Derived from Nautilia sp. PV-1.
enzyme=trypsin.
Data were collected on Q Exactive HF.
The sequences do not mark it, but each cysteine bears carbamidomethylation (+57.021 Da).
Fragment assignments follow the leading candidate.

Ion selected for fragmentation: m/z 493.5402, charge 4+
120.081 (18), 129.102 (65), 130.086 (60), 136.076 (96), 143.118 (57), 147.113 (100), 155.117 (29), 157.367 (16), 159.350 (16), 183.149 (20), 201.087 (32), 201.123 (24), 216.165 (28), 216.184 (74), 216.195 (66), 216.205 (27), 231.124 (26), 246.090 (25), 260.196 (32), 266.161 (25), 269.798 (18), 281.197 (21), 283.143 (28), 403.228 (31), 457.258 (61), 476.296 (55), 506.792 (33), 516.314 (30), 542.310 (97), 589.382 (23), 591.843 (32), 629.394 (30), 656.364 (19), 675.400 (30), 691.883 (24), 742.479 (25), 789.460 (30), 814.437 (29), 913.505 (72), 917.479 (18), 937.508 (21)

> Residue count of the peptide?
18 residues long.

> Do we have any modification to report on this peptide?
No, none.

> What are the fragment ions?
147.113: y1 +K, 260.196: y2 +I, 814.437: y7, 913.505: y8 +V, 457.258: y8²⁺, 506.792: y9²⁺ +V, 542.310: y10²⁺ +A, 591.843: y11²⁺ +V, 656.364: y12²⁺ +E, 691.883: y13²⁺ +A, 266.161: b2 +KH, 476.296: b4 +PL, 589.382: b5 +I, 789.460: b7 +AE, 129.102: y1-H2O, 130.086: y1-NH3, 201.087: internal AE

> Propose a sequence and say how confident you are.
KHPLIAEVAVVGRPDEIK
Match confidence: very strong
Alternatives: none

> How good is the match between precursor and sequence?
Theory gives m/z 493.5401; the error is then +0.2 ppm.

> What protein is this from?
Acetyl-coenzyme A synthetase (acsA, B9L9V3, Nautilia profundicola), residues 537 to 554.